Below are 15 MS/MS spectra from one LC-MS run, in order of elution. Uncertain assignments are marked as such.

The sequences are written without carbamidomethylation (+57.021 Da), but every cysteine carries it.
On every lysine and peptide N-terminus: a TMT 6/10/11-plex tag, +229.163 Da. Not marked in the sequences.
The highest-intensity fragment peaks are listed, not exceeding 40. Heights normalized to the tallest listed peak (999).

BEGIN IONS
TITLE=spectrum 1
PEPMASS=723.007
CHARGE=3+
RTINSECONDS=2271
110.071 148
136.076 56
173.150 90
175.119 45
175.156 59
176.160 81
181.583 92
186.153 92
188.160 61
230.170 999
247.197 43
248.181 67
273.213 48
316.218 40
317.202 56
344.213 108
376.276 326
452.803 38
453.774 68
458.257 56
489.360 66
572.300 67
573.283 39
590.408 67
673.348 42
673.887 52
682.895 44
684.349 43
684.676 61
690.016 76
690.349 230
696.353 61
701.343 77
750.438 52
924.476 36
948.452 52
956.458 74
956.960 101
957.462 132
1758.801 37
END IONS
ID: NNNEYS(ph)NDRCTLK isolated at M+1
How sure: 90%
Runners-up: NNNEY(ph)SNDRCTLK isolated at M+1, 10%
These differ only in where the modification sits.
Fragment annotation for the leading candidate: y1 376.276 | y2 489.360 | y3 590.408 | y4 750.438 | y5++ 453.774 | b1 344.213 | b2 458.257 | b3 572.300 | b4 701.343 | y9-H3PO4++ 684.349 | a1 316.218 | a4 673.348 | parent-H3PO4+++ 690.016 | immonium Y 136.076 | intact tag 230.170 | parent-H3PO4+++ 13C 690.349

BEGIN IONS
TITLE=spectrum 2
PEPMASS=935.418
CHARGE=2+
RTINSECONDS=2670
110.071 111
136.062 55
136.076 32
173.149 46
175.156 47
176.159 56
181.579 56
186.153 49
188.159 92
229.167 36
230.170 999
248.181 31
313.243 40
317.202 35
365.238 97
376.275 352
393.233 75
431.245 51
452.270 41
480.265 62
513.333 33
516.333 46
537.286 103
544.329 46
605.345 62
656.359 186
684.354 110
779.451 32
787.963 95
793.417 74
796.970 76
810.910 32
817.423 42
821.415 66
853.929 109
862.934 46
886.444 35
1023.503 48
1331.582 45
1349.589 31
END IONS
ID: YSGFHS(ph)M(ox)ENDK isolated at M+1
How sure: 99%
Fragment annotation: y1 376.275 | y3 605.345 | b1 393.233 | b2 480.265 | b3 537.286 | b4 684.354 | b5 821.415 | y5-CH4SO 817.423 | a1 365.238 | a2 452.270 | a4 656.359 | a5 793.417 | immonium H 110.071 | immonium Y 136.076 | intact tag 230.170

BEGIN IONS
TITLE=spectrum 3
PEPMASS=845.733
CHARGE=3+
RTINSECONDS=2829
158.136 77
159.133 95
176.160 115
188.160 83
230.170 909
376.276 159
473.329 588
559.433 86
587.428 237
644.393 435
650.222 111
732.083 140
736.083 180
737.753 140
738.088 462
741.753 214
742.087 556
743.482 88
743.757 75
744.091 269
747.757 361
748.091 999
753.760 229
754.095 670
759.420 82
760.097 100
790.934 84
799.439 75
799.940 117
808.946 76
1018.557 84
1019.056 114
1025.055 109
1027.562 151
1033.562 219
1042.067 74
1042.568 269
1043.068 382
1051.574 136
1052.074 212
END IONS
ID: not identified

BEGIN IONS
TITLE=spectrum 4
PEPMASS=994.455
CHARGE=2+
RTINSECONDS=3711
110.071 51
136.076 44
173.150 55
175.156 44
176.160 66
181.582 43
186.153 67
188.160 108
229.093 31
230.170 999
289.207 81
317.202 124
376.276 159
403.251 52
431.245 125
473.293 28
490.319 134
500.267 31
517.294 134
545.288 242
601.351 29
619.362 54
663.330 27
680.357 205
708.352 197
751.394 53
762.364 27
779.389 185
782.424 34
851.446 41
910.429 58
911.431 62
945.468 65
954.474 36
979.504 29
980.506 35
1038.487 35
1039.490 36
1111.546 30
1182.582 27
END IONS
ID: SNNYAMQS(ph)YENK isolated at M+1
How sure: 99%
Fragment annotation: y1 376.276 | y2 490.319 | y3 619.362 | y4 782.424 | b1 317.202 | b2 431.245 | b3 545.288 | b4 708.352 | b5 779.389 | b6 910.429 | b7 1038.487 | y2-NH3 473.293 | y3-H2O 601.351 | y5-H3PO4 851.446 | y6-H3PO4 979.504 | b5-NH3 762.364 | a1 289.207 | a2 403.251 | a3 517.294 | a4 680.357 | a5 751.394 | internal NN 229.093 | immonium Y 136.076 | intact tag 230.170 | b6 13C 911.431 | y6-H3PO4 13C 980.506 | b7 13C 1039.490

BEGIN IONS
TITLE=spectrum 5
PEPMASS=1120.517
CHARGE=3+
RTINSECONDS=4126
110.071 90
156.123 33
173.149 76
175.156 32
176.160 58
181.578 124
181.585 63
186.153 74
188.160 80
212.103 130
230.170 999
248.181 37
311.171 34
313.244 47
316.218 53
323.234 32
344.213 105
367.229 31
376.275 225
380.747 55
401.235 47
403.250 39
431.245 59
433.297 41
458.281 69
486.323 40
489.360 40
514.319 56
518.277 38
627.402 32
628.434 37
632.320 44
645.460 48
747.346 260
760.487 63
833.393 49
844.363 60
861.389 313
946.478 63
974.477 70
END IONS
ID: NSSNDNIPNVNNSDNCNLTS(ph)DDRIK isolated at M+1
How sure: 30%
Runners-up: NSSNDNIPNVNNS(ph)DNCNLTSDDRIK isolated at M+1, 30%; NSSNDNIPNVNNSDNCNLT(ph)SDDRIK isolated at M+1, 25%; none of these, 15%
These differ only in where the modification sits.
Fragment annotation for the leading candidate: y1 376.275 | y2 489.360 | y3 645.460 | y3++ 323.234 | y4 760.487 | y4++ 380.747 | b1 344.213 | b2 431.245 | b3 518.277 | b4 632.320 | b5 747.346 | b6 861.389 | b7 974.477 | y3-NH3 628.434 | b6-NH3 844.363 | a1 316.218 | a2 403.250 | a6 833.393 | a7 946.478 | internal PN 212.103 | internal PNV 311.171 | intact tag 230.170

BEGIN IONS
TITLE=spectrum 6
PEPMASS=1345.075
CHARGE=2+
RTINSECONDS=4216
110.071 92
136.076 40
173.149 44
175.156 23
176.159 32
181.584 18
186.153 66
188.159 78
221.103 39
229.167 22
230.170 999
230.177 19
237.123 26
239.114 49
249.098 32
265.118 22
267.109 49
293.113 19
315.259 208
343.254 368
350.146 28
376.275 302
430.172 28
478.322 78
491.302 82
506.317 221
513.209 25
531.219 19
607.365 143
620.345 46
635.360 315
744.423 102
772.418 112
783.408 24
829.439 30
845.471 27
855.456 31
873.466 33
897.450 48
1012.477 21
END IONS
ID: LYEHTY(ph)EDNSDDNYEDK isolated at M+1
How sure: 50%
Runners-up: LYEHTYEDNS(ph)DDNYEDK isolated at M+1, 45%
These differ only in where the modification sits.
Fragment annotation for the leading candidate: y1 376.275 | y2 491.302 | y3 620.345 | y4 783.408 | y5 897.450 | y6 1012.477 | b1 343.254 | b2 506.317 | b3 635.360 | b4 772.418 | b5 873.466 | b5-H2O 855.456 | a1 315.259 | a2 478.322 | a3 607.365 | a4 744.423 | a5 845.471 | internal HT-H2O 221.103 | internal HT 239.114 | internal EH-H2O 249.098 | internal YE-CO 265.118 | internal EH 267.109 | internal YE 293.113 | internal YEH 430.172 | internal YEHT 531.219 | immonium H 110.071 | immonium Y 136.076 | intact tag 230.170

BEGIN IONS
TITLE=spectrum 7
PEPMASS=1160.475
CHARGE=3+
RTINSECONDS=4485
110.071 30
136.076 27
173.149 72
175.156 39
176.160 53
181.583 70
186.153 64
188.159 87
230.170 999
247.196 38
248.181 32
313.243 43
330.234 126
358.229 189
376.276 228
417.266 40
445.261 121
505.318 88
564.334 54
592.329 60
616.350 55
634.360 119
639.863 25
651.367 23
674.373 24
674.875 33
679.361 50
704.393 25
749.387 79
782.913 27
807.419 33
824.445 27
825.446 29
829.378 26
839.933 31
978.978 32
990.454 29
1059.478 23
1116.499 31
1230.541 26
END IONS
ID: QSFSQKNS(ph)SENYDNGS(ph)GS(ph)DDEEK
How sure: 25%
Runners-up: QSFSQKNS(ph)S(ph)ENYDNGSGS(ph)DDEEK, 25%; QSFSQKNS(ph)SENY(ph)DNGSGS(ph)DDEEK, 15%; QSFSQKNS(ph)S(ph)ENYDNGS(ph)GSDDEEK, 10%; none of these, 25%
These differ only in where the modification sits.
Fragment annotation for the leading candidate: y1 376.276 | y2 505.318 | y3 634.360 | y4 749.387 | b1 358.229 | b2 445.261 | b3 592.329 | b4 679.361 | b5 807.419 | b7++ 639.863 | y3-H2O 616.350 | y7-H3PO4 990.454 | b8-H3PO4++ 674.373 | a1 330.234 | a2 417.266 | a3 564.334 | a4 651.367 | immonium Y 136.076 | intact tag 230.170 | b8-H3PO4++ 13C 674.875

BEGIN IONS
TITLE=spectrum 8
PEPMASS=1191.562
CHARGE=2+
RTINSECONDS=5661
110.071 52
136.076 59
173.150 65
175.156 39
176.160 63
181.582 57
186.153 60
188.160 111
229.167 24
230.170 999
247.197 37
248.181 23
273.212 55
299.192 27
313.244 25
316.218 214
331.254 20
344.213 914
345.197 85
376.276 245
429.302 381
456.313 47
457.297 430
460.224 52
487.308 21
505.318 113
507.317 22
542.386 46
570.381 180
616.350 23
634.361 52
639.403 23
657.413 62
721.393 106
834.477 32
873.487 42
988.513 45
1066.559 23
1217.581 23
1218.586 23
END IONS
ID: NIISTDDNDS(ph)YLSEEK isolated at M+1
How sure: 95%
Fragment annotation: y1 376.276 | y2 505.318 | y3 634.361 | y4 721.393 | y5 834.477 | b1 344.213 | b2 457.297 | b3 570.381 | b4 657.413 | b6 873.487 | b7 988.513 | b9 1217.581 | y2-H2O 487.308 | y3-H2O 616.350 | y7-H3PO4 1066.559 | b4-H2O 639.403 | a1 316.218 | a2 429.302 | a3 542.386 | immonium Y 136.076 | intact tag 230.170 | b9 13C 1218.586

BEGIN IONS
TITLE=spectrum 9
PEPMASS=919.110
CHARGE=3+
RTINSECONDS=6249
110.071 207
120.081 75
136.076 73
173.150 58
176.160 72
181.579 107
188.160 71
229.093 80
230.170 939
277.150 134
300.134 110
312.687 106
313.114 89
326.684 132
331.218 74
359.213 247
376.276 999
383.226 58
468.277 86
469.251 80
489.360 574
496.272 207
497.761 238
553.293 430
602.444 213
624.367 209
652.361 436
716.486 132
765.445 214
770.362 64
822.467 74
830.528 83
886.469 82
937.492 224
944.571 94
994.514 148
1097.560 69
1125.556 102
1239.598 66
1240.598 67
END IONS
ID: EHGVLGN(deam)GMNES(ph)FENNNLIK
How sure: 90%
Fragment annotation: y1 376.276 | y2 489.360 | y3 602.444 | y4 716.486 | y5 830.528 | y6 944.571 | b1 359.213 | b2 496.272 | b3 553.293 | b3++ 277.150 | b4 652.361 | b4++ 326.684 | b5 765.445 | b5++ 383.226 | b6 822.467 | b7 937.492 | b7++ 469.251 | b8 994.514 | b8++ 497.761 | b9 1125.556 | b10 1239.598 | a1 331.218 | a2 468.277 | a4 624.367 | a9 1097.560 | internal NN 229.093 | immonium H 110.071 | immonium F 120.081 | intact tag 230.170 | b10 13C 1240.598

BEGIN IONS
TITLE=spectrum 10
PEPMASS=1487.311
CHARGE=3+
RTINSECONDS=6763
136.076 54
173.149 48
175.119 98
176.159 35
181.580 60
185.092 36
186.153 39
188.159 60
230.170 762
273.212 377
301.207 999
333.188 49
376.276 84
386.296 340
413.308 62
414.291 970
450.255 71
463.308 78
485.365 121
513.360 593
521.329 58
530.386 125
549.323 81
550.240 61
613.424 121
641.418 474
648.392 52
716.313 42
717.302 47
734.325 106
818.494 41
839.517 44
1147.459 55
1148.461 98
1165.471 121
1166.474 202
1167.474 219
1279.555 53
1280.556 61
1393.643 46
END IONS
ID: no reliable match

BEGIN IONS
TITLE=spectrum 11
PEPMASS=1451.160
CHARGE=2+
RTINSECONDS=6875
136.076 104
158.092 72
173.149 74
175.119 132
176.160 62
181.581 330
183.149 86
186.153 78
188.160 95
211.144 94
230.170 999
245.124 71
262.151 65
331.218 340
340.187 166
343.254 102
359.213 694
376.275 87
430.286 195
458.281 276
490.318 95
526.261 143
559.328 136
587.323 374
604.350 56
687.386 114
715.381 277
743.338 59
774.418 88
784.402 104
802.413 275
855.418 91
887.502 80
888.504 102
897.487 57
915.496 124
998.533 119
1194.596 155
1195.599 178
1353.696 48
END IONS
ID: EVEQSLM(ox)YAS(ph)NEPLELSEYTSR isolated at M+1
How sure: 70%
Runners-up: EVEQSLM(ox)Y(ph)ASNEPLELSEYTSR isolated at M+1, 30%
These differ only in where the modification sits.
Fragment annotation for the leading candidate: y1 175.119 | y2 262.151 | y4 526.261 | y7 855.418 | y10 1194.596 | b1 359.213 | b2 458.281 | b3 587.323 | b4 715.381 | b5 802.413 | b6 915.496 | y1-NH3 158.092 | y2-NH3 245.124 | b5-H2O 784.402 | b6-H2O 897.487 | b7-CH4SO 998.533 | a1 331.218 | a2 430.286 | a3 559.328 | a4 687.386 | a5 774.418 | a6 887.502 | internal PL-CO 183.149 | internal PL 211.144 | internal EPL 340.187 | immonium Y 136.076 | intact tag 230.170 | a6 13C 888.504 | y10 13C 1195.599

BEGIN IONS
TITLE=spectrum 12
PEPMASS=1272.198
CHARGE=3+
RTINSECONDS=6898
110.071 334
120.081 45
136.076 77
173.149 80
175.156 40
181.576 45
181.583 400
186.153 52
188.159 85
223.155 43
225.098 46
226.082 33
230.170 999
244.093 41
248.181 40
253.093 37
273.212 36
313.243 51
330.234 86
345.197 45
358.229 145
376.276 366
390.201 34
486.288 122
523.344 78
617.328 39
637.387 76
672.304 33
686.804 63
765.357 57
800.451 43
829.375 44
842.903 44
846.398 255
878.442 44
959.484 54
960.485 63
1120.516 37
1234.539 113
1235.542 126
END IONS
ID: QQMNDICDHINSDS(ph)FIEDNNM(ox)S(ph)YNFK isolated at M+1
How sure: 30%
Runners-up: QQMNDICDHINS(ph)DSFIEDNNM(ox)S(ph)YNFK isolated at M+1, 25%; QQMNDICDHINS(ph)DS(ph)FIEDNNM(ox)SYNFK isolated at M+1, 25%; none of these, 20%
These differ only in where the modification sits.
Fragment annotation for the leading candidate: y1 376.276 | y2 523.344 | y3 637.387 | y4 800.451 | b1 358.229 | b2 486.288 | b3 617.328 | b5 846.398 | b6 959.484 | b8 1234.539 | b5-NH3 829.375 | a1 330.234 | internal DH-CO 225.098 | internal DH 253.093 | internal FIE 390.201 | immonium H 110.071 | immonium F 120.081 | immonium Y 136.076 | intact tag 230.170 | b6 13C 960.485 | b8 13C 1235.542

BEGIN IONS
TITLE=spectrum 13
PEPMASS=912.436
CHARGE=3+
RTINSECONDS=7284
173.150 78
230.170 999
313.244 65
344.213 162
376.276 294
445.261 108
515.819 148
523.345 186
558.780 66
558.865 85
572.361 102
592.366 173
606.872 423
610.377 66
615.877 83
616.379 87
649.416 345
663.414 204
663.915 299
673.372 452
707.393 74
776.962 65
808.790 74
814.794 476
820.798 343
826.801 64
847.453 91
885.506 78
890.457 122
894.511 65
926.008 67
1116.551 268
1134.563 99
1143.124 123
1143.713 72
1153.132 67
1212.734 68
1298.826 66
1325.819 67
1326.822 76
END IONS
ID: NTLDKIS(ph)IPES(ph)NDS(ph)FK
How sure: 98%
Fragment annotation: y1 376.276 | y2 523.345 | b1 344.213 | b2 445.261 | b4 673.372 | b5++ 515.819 | b6 1143.713 | b6++ 572.361 | y3-H3PO4 592.366 | y4-H3PO4 707.393 | b7-H3PO4 1212.734 | b7-H3PO4++ 606.872 | b8-H3PO4 1325.819 | b8-H3PO4++ 663.414 | intact tag 230.170 | b8-H3PO4++ 13C 663.915 | b8-H3PO4 13C 1326.822

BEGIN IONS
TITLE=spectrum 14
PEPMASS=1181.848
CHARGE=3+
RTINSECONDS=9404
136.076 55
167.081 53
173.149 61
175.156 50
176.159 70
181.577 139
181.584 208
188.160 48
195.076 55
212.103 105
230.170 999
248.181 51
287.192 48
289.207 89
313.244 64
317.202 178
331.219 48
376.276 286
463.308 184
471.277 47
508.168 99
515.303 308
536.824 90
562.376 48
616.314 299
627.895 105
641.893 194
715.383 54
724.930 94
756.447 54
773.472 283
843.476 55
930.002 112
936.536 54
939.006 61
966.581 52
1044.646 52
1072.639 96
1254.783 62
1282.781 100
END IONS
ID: TTTPNVINS(ph)IS(ph)MES(ph)MNDGVM(ox)YPNVSK
How sure: 25%
Runners-up: TTTPNVINS(ph)IS(ph)M(ox)ES(ph)MNDGVMYPNVSK, 20%; TTTPNVINS(ph)IS(ph)MES(ph)M(ox)NDGVMYPNVSK, 20%; none of these, 35%
These differ only in where the modification sits.
Fragment annotation for the leading candidate: y1 376.276 | y2 463.308 | y3 562.376 | y5 773.472 | y6 936.536 | b1 331.219 | b6 843.476 | y5-NH3 756.447 | b3-H2O 515.303 | immonium Y 136.076 | intact tag 230.170

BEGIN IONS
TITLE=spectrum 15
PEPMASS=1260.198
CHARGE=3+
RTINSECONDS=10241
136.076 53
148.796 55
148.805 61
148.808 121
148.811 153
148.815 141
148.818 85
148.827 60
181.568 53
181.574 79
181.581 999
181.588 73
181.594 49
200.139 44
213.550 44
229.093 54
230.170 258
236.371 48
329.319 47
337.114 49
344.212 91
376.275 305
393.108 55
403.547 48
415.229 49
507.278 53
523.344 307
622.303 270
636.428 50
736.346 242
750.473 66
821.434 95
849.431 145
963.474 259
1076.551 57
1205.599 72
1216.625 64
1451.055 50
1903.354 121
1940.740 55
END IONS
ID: NYDNINLENNIYATNNCS(ph)S(ph)S(ph)EENIFK
How sure: 15%
Runners-up: NYDNINLENNIYAT(ph)NNCS(ph)SS(ph)EENIFK, 10%; NYDNINLENNIY(ph)ATNNCS(ph)SS(ph)EENIFK, 10%; NYDNINLENNIYAT(ph)NNCS(ph)S(ph)SEENIFK, 10%; none of these, 55%
These differ only in where the modification sits.
Fragment annotation for the leading candidate: y1 376.275 | y2 523.344 | y3 636.428 | y4 750.473 | b1 344.212 | b2 507.278 | b3 622.303 | b4 736.346 | b5 849.431 | b6 963.474 | b7 1076.551 | b8 1205.599 | a5 821.434 | immonium Y 136.076 | intact tag 230.170

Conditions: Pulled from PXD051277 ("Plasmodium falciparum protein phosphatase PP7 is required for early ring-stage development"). The sample under study is from Plasmodium falciparum 3D7. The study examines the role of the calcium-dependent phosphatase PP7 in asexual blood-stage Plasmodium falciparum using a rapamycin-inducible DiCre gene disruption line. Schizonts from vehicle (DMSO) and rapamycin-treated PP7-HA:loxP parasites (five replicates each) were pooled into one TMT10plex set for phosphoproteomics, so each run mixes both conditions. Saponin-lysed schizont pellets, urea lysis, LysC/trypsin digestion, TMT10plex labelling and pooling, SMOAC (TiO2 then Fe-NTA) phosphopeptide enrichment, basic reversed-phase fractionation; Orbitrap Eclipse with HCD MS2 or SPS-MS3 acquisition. Digestion protease: trypsin. The instrument in this experiment was Orbitrap Eclipse; ions were fragmented by HCD.